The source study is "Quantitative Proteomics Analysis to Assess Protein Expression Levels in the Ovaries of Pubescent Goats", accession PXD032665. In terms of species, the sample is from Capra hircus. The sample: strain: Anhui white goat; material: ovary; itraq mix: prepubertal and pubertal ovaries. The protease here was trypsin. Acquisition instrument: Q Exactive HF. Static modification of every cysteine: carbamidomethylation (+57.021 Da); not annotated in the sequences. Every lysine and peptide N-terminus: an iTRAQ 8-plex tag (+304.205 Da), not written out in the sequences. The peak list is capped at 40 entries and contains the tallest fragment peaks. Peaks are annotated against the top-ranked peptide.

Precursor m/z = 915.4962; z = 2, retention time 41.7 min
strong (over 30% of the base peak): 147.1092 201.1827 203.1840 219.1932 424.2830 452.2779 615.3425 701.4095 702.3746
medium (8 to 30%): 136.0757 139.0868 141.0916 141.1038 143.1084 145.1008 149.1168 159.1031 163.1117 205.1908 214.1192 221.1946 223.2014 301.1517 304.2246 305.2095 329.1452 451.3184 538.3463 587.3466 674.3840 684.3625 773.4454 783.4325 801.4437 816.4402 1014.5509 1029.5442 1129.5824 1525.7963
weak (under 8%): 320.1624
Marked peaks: {"y1 +K": 451.3184, "y2 +S": 538.3463, "y3 +Y": 701.4095, "y4 +D": 816.4402, "y6 +NV": 1029.5442, "b1 +F": 452.2779, "b2 +Y": 615.3425, "b3 +S": 702.3746, "b4 +V": 801.4437, "b6 +NV": 1014.5509, "b7 +D": 1129.5824, "b3-H2O": 684.3625, "b4-H2O": 783.4325, "a1": 424.2830, "a2": 587.3466, "a3": 674.3840, "a4": 773.4454, "int(VN)": 214.1192, "int(SVN)": 301.1517, "int(NVD)": 329.1452, "Y immonium": 136.0757, "tag ion": 305.2095}
Possible sequences:
* FYSVNVDYSK (0.99)
Mods: only the fixed ones; Calculated monoisotopic mass: 1828.9821 Da; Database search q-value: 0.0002; Precursor neutral mass: 1828.978 Da